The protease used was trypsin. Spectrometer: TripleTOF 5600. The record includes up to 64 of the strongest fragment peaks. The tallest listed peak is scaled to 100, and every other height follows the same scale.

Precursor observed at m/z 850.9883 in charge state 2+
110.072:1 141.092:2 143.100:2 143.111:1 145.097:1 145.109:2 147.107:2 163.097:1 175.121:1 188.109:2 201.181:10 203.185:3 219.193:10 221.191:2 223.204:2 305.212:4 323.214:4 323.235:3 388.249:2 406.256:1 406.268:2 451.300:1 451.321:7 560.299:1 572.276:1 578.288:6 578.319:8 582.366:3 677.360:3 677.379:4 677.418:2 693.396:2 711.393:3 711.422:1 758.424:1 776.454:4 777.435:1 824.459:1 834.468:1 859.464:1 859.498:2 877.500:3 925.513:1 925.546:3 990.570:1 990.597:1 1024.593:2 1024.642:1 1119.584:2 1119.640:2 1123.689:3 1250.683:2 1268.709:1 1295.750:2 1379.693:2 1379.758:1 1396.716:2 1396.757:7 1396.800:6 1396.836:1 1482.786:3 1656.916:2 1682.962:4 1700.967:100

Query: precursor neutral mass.
The expression (m/z − 1.00728) × 2 evaluates to 1699.962 Da.

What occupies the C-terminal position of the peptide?
K (lysine).

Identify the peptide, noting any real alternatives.
(+304.21)-TGDVVTIEMK(+304.21), 0.99

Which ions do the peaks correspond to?
578.32 -> b3 | 451.32 -> y1 | 776.45 -> b5 | 677.38 -> b4 | 925.55 -> y5 | 1123.69 -> y7 | 877.50 -> b6 | 582.37 -> y2 | 711.39 -> y3 | 859.50 -> b6-H2O | 1250.68 -> b9 | 1119.64 -> b8 | 693.40 -> y3-H2O | 1295.75 -> y9 | 1024.59 -> y6 | 406.26 -> b1 | 758.42 -> b5-H2O | 990.57 -> b7 | 560.30 -> b3-H2O